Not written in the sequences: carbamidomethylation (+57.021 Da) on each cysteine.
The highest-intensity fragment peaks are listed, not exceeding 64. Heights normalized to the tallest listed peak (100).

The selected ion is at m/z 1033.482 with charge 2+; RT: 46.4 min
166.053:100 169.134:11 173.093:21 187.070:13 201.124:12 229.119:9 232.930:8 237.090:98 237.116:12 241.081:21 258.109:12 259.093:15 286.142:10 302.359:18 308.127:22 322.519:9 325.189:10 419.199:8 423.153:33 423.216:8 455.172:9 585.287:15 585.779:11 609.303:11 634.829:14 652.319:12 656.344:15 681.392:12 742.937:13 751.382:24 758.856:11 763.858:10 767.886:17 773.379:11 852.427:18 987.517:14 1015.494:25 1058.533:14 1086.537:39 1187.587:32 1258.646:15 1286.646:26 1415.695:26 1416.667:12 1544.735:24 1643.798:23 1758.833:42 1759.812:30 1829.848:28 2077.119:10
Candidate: SRGFGFVTYATVEEVDAAM[+15.9949]
P(correct): 0.99
Modifications: oxidation on M19
Elemental formula: C91H136N22O31S
Monoisotopic mass: 2064.9463 Da
Bond coverage: 13 of 18
Precursor neutral mass: 2064.949 Da
Residues the ladder does not order: S1-F6
Explained peaks:
166.053 100 y1
169.134 11 n/a
173.093 21 y2-CH4SO
187.070 13 int DA
201.124 12 int VT
229.119 9 int VE
232.930 8 n/a
237.090 98 y2
237.116 12 n/a
241.081 21 int EE-H2O
258.109 12 int DAA
259.093 15 int EE
286.142 10 int VDA
302.359 18 n/a
308.127 22 y3
322.519 9 n/a
325.189 10 n/a
419.199 8 n/a
423.153 33 y4
423.216 8 n/a
455.172 9 n/a
585.287 15 b11-H2O²⁺
585.779 11 b11-NH3²⁺
609.303 11 n/a
634.829 14 b12-H2O²⁺
652.319 12 b6
656.344 15 n/a
681.392 12 n/a
742.937 13 n/a
751.382 24 b7
758.856 11 n/a
763.858 10 b14-H2O²⁺
767.886 17 n/a
773.379 11 n/a
852.427 18 b8
987.517 14 n/a
1015.494 25 b9
1058.533 14 a10
1086.537 39 b10
1187.587 32 b11
1258.646 15 n/a
1286.646 26 b12
1415.695 26 b13
1416.667 12 n/a
1544.735 24 b14
1643.798 23 b15
1758.833 42 b16
1759.812 30 n/a
1829.848 28 b17
2077.119 10 n/a

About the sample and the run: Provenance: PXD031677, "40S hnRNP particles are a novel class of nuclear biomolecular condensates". The sample originates from Homo sapiens. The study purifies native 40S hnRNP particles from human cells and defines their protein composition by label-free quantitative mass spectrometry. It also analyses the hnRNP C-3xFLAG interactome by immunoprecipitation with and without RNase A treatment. Enzyme: trypsin.